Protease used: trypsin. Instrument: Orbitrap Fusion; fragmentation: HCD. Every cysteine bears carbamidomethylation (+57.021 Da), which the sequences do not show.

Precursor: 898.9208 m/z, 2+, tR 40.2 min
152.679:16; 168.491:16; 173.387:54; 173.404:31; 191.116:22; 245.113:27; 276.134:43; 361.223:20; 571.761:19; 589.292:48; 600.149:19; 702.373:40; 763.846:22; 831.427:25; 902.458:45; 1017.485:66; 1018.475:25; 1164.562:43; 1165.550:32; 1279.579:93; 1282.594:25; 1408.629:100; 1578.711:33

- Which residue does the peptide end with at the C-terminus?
  Glutamate, written E.

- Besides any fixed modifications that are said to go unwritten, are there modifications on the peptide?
  Negative.

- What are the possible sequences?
  #1 AFGLEDFDAELSTRPE (confident)

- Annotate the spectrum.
  a2 at 191.12 | y2 at 245.11 | b3 at 276.13 | y5 at 589.29 | y6 at 702.37 | y7 at 831.43 | y8 at 902.46 | y9 at 1017.49 | y10 at 1164.56 | y11 at 1279.58 | y12 at 1408.63 | y14 at 1578.71